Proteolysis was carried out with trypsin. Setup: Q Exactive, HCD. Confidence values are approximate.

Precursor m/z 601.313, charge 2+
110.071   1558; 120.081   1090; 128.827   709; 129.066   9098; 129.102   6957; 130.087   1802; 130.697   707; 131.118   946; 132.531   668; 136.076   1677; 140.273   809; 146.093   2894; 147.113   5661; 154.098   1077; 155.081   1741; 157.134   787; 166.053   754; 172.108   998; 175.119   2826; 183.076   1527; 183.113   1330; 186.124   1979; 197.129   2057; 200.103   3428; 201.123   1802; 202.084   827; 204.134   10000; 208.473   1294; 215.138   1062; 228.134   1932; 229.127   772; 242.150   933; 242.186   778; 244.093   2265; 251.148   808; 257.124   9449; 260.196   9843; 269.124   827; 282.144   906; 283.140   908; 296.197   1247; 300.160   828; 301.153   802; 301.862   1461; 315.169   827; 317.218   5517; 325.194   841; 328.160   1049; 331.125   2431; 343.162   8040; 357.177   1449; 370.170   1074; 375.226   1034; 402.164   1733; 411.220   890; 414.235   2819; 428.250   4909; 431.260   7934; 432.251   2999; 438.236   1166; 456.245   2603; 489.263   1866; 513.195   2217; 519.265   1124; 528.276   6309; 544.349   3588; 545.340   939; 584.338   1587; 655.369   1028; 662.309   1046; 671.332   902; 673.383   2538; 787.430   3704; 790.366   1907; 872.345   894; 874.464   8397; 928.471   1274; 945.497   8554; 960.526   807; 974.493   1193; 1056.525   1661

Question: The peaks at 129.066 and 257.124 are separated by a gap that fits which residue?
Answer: The spacing comes out at 128.058. That corresponds to glutamine (Q), residue mass 128.059.

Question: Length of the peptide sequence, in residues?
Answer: 12 residues long.

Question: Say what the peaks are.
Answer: 147.113: y1 +K | 204.134: y2 +G | 317.218: y3 +L | 431.260: y4 +N | 544.349: y5 +I | 673.383: y6 +E | 787.430: y7 +N | 874.464: y8 +S | 945.497: y9 +A | 129.066: b2 +GA | 257.124: b3 +Q | 328.160: b4 +A | 129.102: y1-H2O | 130.087: y1-NH3 | 186.124: y2-H2O | 414.235: y4-NH3 | 655.369: y6-H2O | 928.471: y9-NH3 | 1056.525: y10-NH3 | 528.276: y10-H2O^2 | 229.127: a3 | 172.108: int(AQ-CO) | 200.103: int(AQ) | 202.084: int(SN) | 228.134: int(IN) | 244.093: int(NE) | 331.125: int(SNE) | 357.177: int(NEI) | 402.164: int(ASNE)

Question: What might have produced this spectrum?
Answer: GAQASNEINLGK
How sure: secure
Could also be: none

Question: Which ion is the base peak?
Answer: That peak, m/z 204.134, is y2: the last 2 residues (GK), charge 1+.